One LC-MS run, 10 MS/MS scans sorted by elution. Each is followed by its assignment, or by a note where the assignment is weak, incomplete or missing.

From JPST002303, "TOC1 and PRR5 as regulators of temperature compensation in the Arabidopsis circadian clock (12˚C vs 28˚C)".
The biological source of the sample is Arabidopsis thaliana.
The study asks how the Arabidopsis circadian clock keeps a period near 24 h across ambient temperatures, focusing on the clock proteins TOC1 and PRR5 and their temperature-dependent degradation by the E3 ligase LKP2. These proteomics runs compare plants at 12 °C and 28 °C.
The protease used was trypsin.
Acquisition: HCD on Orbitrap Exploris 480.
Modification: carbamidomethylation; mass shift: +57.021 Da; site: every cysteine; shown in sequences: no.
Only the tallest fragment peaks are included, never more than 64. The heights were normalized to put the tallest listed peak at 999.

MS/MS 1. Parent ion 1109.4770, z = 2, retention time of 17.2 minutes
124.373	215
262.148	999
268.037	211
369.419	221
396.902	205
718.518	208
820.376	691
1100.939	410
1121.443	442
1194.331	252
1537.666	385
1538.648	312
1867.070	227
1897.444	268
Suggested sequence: ENATQHSETVGEDSPSTADSR (tentative)
Neutral mass: 2216.939 Da
Ion assignments: 262.148 y2, 820.376 y8, 1537.666 y15

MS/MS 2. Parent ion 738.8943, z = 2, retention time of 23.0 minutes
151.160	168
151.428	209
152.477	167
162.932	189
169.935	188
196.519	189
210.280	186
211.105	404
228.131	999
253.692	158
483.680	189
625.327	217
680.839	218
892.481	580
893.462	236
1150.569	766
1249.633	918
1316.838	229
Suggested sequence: VQVGNSPVYKTER (good)
Mods: none; Neutral mass: 1475.774 Da; Order not shown by the fragments: V1-Q2, G4-S6, P7-R13
Ion assignments: 211.105 b2-NH3, 228.131 b2, 625.327 y11++, 680.839 y12-NH3++, 892.481 y7, 1150.569 y10, 1249.633 y11

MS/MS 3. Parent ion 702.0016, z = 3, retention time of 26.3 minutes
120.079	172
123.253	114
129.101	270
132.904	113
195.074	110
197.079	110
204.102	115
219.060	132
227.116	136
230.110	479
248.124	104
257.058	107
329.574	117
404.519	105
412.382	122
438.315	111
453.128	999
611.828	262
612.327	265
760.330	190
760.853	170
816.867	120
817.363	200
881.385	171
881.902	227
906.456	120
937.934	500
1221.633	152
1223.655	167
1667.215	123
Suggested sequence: TQLEITQNNQEEEERSR (tentative)
Neutral mass: 2102.983 Da
Ion assignments: 230.110 b2, 760.330 y12++, 816.867 y13++, 817.363 y13++ isotope, 937.934 y15++

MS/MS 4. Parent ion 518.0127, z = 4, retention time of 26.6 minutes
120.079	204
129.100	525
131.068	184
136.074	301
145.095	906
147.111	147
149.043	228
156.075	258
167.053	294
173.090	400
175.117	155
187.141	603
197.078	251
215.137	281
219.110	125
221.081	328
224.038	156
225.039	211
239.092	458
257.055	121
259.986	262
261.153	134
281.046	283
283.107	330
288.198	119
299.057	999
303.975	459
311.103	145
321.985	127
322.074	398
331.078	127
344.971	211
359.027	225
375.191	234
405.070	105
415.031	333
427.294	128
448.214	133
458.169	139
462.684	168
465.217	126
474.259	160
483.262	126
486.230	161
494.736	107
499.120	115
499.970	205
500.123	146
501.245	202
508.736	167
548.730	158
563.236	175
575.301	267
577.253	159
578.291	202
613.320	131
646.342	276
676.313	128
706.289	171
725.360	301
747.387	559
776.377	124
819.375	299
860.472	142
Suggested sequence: TADGDEGGKHQLITATVNGGK (good)
Mods: none; Neutral mass: 2068.022 Da; Order not shown by the fragments: T1-A2, D3-Q11
Ion assignments: 129.100 y1-H2O, 145.095 a2, 147.111 y1, 173.090 b2, 261.153 y3, 375.191 y4, 474.259 y5, 548.730 b11++, 575.301 y6, 646.342 y7, 747.387 y8, 860.472 y9

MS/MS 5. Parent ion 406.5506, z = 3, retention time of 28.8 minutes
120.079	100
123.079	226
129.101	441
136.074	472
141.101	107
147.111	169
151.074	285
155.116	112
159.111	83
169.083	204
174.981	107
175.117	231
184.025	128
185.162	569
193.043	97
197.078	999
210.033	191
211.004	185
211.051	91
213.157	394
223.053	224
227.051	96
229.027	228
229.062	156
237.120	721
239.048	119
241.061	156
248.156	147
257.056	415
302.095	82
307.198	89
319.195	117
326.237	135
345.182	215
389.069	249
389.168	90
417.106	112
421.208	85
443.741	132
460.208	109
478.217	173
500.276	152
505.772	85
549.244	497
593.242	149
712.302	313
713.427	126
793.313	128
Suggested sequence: VLLVEADDSTR (good)
Mods: none; Neutral mass: 1216.630 Da; Order not shown by the fragments: V1-L2, L3-A6, D8-T10
Ion assignments: 175.117 y1, 185.162 a2, 213.157 b2, 345.182 y3-H2O, 460.208 y4-H2O, 478.217 y4, 593.242 y5

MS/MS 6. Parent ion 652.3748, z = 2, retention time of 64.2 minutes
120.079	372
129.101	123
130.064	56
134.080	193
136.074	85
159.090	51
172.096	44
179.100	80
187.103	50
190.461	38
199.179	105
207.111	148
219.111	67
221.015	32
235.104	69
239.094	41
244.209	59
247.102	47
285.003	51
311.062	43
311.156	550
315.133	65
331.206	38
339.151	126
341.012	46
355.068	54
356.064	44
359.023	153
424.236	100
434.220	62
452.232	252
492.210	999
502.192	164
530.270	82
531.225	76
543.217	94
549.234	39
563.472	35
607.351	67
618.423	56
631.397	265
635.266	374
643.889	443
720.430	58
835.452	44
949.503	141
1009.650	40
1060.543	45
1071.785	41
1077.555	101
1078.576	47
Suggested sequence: LLQNDLYLGVR (good)
Mods: none; Neutral mass: 1302.735 Da; Order not shown by the fragments: Y7-L8, G9-R11
Ion assignments: 136.074 immonium Y, 199.179 a2, 331.206 y3, 530.270 y9-H2O++, 607.351 y5, 720.430 y6, 835.452 y7, 949.503 y8, 1060.543 y9-NH3, 1077.555 y9

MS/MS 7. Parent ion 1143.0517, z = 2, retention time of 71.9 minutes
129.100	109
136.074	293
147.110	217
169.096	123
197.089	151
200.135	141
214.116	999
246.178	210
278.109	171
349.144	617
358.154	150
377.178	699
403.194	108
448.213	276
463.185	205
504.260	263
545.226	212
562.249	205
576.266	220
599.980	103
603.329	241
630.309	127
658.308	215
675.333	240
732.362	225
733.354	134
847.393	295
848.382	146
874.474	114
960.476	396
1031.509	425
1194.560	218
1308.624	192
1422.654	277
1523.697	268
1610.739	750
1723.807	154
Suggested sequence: VNYANISTNNYALDEVEEVK (firm)
Mods: none; Neutral mass: 2284.089 Da; Order not shown by the fragments: V1-N2
Ion assignments: 129.100 y1-H2O, 136.074 immonium Y, 147.110 y1, 197.089 b2-NH3, 214.116 b2, 246.178 y2, 278.109 int NY, 349.144 int NYA, 358.154 int LDE, 377.178 b3, 448.213 b4, 463.185 int NYAN, 504.260 y4, 545.226 b5-NH3, 562.249 b5, 603.329 y5, 658.308 b6-NH3, 675.333 b6, 732.362 y6, 847.393 y7, 960.476 y8, 1031.509 y9, 1194.560 y10, 1308.624 y11, 1422.654 y12, 1523.697 y13, 1610.739 y14, 1723.807 y15

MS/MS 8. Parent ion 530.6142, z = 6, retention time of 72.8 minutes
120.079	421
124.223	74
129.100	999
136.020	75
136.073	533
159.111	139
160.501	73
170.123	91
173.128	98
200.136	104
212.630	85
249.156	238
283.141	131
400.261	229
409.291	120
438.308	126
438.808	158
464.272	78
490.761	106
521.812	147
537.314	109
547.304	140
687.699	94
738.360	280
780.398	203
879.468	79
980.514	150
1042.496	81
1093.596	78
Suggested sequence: AKLYFDSVGHYSRPDVLHLTVNEHPRK (good)
Mods: none; Neutral mass: 3177.642 Da; Order not shown by the fragments: A1-K2, L3-H10, Y11-H18, N22-E23, P25-K27
Ion assignments: 120.079 immonium F, 129.100 y1-H2O, 136.073 immonium Y, 200.136 b2, 400.261 y3, 490.761 y8++, 537.314 y4, 547.304 y9++, 687.699 y17+++, 780.398 y6, 879.468 y7, 980.514 y8, 1093.596 y9

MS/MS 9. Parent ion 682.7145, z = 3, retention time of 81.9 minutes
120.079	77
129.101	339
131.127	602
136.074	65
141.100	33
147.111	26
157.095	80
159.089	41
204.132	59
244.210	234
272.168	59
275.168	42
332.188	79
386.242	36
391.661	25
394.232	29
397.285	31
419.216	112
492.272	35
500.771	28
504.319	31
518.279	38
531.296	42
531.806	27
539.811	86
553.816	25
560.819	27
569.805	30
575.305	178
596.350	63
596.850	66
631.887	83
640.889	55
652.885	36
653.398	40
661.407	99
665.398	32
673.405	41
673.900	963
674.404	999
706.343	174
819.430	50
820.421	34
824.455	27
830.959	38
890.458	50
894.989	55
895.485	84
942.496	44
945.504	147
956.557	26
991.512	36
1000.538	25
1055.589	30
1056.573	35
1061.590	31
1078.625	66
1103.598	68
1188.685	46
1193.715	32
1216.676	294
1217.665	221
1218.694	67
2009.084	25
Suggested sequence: GVTGAFRPGVLTALMGVSGAGK (good)
Mods: none; Neutral mass: 2045.122 Da; Order not shown by the fragments: G1-V2, G4-A5, F6-V10
Ion assignments: 120.079 immonium F, 129.101 a2, 147.111 y1, 157.095 b2, 204.132 y2, 275.168 y3, 332.188 y4, 419.216 y5, 518.279 y6, 575.305 y7, 706.343 y8, 819.430 y9, 830.959 y17++, 890.458 y10, 894.989 y19++, 895.485 y19++ isotope, 942.496 b10, 945.504 y20++, 991.512 y11, 1055.589 b11

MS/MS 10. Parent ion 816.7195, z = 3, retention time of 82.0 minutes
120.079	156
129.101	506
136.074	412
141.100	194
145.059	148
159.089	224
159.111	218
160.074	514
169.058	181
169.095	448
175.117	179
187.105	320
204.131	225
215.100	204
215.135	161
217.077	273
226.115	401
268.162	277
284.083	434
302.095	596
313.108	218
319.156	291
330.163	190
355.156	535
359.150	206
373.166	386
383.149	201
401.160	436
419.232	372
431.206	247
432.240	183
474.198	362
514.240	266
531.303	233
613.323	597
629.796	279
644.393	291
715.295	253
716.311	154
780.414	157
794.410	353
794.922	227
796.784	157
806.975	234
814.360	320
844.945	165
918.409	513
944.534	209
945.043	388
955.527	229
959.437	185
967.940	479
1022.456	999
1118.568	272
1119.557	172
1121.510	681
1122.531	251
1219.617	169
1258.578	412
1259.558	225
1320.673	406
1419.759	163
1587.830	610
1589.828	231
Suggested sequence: EGDVIVSFDDLHVGCEGTVPFR (good)
Mods: only the fixed ones; Neutral mass: 2447.137 Da; Order not shown by the fragments: E1-D3, S7-L11, G14-V19, P20-F21
Ion assignments: 120.079 immonium F, 169.058 b2-H2O, 175.117 y1, 284.083 b3-H2O, 302.095 b3, 373.166 a4, 383.149 b4-H2O, 401.160 b4, 419.232 y3, 514.240 b5, 629.796 y11++, 918.409 y16++, 959.437 y17-NH3++, 967.940 y17++, 1022.456 y9, 1121.510 y10, 1122.531 y20-H2O++, 1258.578 y11